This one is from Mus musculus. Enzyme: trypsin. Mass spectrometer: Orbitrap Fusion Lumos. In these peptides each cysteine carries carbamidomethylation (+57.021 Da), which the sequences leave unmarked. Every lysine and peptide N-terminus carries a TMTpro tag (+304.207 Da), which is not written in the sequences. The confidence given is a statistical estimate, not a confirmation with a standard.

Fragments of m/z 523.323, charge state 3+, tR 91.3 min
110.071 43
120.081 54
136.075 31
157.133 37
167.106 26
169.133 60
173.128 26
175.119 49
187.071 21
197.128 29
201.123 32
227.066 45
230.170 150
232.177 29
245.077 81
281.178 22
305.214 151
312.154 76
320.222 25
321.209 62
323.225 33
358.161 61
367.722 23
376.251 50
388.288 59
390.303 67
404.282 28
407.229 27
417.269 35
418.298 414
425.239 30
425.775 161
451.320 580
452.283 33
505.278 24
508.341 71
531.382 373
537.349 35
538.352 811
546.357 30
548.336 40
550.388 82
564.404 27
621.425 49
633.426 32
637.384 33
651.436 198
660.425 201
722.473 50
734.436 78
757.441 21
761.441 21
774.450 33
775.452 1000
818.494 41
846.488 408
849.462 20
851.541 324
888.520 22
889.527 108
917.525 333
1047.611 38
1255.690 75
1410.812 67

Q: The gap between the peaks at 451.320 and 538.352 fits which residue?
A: The two peaks differ by 87.032; this matches serine (S), residue mass 87.032.

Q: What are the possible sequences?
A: LLEDAALSK (very high)

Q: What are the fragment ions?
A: 775.45 b4 | 538.35 y2 | 451.32 y1 | 418.30 b1 | 846.49 b5 | 531.38 b2 | 917.53 b6 | 660.43 b3 | 651.44 y3 | 305.21 intact tag | 889.53 a6 | 245.08 int(ED) | 390.30 a1 | 358.16 int(LED) | 722.47 y4 | 227.07 int(ED-H2O) | 818.49 a5 | 201.12 int(LS) | 633.43 y3-H2O | 173.13 int(LS-CO) | 187.07 int(DA) | 757.44 b4-H2O

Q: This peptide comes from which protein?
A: SWI/SNF-related matrix-associated actin-dependent regulator of chromatin subfamily D member 1 (Smarcd1, Q61466), residues 215 to 223.